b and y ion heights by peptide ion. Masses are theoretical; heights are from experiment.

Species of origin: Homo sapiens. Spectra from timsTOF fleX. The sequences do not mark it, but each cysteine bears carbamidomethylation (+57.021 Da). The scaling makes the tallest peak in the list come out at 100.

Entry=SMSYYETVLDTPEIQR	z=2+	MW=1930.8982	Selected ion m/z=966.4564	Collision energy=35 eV
Peak m/z & intensity (%) & assignment \\
306.112 & 18.0 & b3 \\
469.175 & 25.7 & b4 \\
632.238 & 15.3 & b5 \\
642.357 & 56.8 & y5 \\
743.405 & 41.5 & y6 \\
761.281 & 32.3 & b6 \\
858.432 & 32.8 & y7 \\
862.329 & 37.7 & b7 \\
961.397 & 26.2 & b8 \\
971.516 & 100.0 & y8 \\
1070.584 & 39.9 & y9 \\
1074.481 & 13.1 & b9 \\
1171.632 & 31.7 & y10 \\
1189.508 & 4.9 & b10 \\
1290.556 & 4.9 & b11 \\
1300.674 & 39.9 & y11 \\
1463.738 & 30.1 & y12 \\
END

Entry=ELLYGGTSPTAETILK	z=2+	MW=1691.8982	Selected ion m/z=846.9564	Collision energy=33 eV
Peak m/z & intensity (%) & assignment \\
356.218 & 100.0 & b3 \\
474.329 & 69.9 & y4 \\
519.281 & 48.1 & b4 \\
576.303 & 24.4 & b5 \\
603.371 & 21.2 & y5 \\
633.324 & 21.2 & b6 \\
674.408 & 8.3 & y6 \\
734.372 & 50.0 & b7 \\
775.456 & 23.1 & y7 \\
821.404 & 18.6 & b8 \\
872.509 & 37.2 & y8 \\
959.541 & 35.9 & y9 \\
1060.589 & 13.5 & y10 \\
1117.610 & 38.5 & y11 \\
1174.631 & 50.6 & y12 \\
1337.695 & 32.7 & y13 \\
END

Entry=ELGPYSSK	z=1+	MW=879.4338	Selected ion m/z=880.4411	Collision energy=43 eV
Peak m/z & intensity (%) & assignment \\
300.155 & 52.2 & b3 \\
321.177 & 44.3 & y3 \\
560.271 & 43.5 & b5 \\
581.293 & 100.0 & y5 \\
638.314 & 73.9 & y6 \\
647.304 & 19.1 & b6 \\
734.336 & 33.9 & b7 \\
751.398 & 45.2 & y7 \\
END

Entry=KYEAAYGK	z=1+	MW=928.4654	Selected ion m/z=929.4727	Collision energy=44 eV
Peak m/z & intensity (%) & assignment \\
438.235 & 49.5 & y4 \\
509.272 & 79.4 & y5 \\
563.282 & 42.3 & b5 \\
726.346 & 80.4 & b6 \\
783.367 & 100.0 & b7 \\
801.378 & 55.7 & y7 \\
END

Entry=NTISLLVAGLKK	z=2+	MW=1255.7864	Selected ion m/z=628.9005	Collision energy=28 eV
Peak m/z & intensity (%) & assignment \\
216.098 & 54.6 & b2 \\
275.208 & 39.0 & y2 \\
388.292 & 47.5 & y3 \\
416.214 & 56.0 & b4 \\
445.313 & 41.8 & y4 \\
516.350 & 41.1 & y5 \\
615.419 & 53.9 & y6 \\
642.382 & 44.7 & b6 \\
728.503 & 100.0 & y7 \\
812.488 & 56.0 & b8 \\
841.587 & 29.8 & y8 \\
928.619 & 86.5 & y9 \\
1041.703 & 37.6 & y10 \\
1142.751 & 28.4 & y11 \\
END